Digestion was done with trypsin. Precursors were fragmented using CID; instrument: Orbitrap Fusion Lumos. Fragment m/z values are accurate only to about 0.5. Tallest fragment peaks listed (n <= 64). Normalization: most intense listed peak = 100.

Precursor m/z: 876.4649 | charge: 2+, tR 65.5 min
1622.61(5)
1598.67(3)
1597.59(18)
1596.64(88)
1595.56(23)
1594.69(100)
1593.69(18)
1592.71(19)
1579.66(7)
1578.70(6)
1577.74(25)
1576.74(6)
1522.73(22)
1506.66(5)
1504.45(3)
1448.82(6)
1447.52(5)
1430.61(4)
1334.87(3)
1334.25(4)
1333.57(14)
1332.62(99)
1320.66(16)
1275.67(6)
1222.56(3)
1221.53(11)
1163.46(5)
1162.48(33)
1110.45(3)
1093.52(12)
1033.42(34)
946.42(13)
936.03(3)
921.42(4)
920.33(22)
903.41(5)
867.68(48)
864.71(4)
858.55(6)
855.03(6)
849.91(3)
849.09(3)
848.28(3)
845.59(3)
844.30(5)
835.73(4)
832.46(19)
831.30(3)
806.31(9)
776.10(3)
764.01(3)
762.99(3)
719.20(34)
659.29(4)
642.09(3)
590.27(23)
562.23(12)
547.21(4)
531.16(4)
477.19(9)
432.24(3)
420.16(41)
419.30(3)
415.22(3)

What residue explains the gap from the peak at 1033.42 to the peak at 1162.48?
Gap: 129.06 | Match: glutamate (E) | Residue mass: 129.04

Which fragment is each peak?
y_11 = 1332.62, precursor-H2O²⁺ = 867.68, b_1 = 420.16, b_4 = 719.20, y_8 = 1033.42, y_9 = 1162.48, b_11 = 1577.74, b_3 = 590.27, y_7 = 920.33, b_5 = 832.46, b_9 = 1320.66, y_11 isotope = 1333.57, b_6 = 946.42, b_7 = 1093.52, a_3 = 562.23, b_8 = 1221.53, b_2 = 477.19, y_6 = 806.31, b_10 = 1448.82, b_11 isotope = 1578.70, y_10 = 1275.67, y_9 isotope = 1163.46, y_7-NH3 = 903.41, y_4 = 531.16, y_5 = 659.29, y_7 isotope = 921.42, b_10-H2O = 1430.61, y_3 = 432.24, b_8 isotope = 1222.56

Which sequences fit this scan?
* (+304.21)-DGIEINFQVQER: very strong, 99%

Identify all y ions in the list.
y3, y4, y5, y6, y7, y8, y9, y10 and y11.